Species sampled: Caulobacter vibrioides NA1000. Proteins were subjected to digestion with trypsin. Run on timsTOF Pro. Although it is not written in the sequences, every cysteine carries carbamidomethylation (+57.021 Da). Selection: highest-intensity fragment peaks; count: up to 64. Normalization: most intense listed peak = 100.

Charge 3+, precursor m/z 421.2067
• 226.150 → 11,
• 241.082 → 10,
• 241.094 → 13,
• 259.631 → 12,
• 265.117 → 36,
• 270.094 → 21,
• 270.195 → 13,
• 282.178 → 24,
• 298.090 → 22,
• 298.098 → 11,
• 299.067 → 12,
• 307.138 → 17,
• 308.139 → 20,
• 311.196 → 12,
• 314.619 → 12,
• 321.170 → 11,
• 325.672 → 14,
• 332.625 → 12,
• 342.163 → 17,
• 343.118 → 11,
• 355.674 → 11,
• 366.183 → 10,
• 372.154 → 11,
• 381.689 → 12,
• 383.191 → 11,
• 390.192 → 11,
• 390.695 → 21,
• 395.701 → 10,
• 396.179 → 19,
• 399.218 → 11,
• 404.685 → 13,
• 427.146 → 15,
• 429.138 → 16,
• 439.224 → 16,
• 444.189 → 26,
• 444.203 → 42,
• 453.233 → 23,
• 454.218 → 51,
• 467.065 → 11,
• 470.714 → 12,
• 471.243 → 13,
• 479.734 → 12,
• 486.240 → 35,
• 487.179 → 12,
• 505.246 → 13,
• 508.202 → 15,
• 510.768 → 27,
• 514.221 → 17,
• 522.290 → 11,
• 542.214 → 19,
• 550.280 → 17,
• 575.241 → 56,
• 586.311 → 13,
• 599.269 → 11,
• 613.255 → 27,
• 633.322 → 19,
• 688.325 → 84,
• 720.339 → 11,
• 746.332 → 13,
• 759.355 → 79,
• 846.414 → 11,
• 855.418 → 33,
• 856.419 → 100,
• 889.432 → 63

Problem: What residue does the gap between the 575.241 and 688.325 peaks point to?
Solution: The gap comes to 113.084. The residue that fits is leucine or isoleucine (L/I), residue mass 113.084.

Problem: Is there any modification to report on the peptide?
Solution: None to report.

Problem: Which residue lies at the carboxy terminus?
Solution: Lysine, written K.

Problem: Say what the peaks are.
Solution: 856.419 = y7, 688.325 = y5, 759.355 = y6, 575.241 = y4, 444.203 = y3, 282.178 = int PAL, 307.138 = y2, 550.280 = int PALMH, 429.138 = int MHC

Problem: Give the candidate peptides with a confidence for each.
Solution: IEYPALMHCK (prob. 99%)

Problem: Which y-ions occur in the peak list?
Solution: y2, y3, y4, y5, y6 and y7.

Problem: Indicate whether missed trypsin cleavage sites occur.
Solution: No missed cleavages.

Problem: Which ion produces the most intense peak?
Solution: m/z 856.419 is assigned as y7, that is, the last 7 residues (PALMHCK), charge 1+.

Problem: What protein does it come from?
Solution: Protein tyrosine phosphatase CtpA (ctpA, A0A0H3C5L5), residues 115 to 124.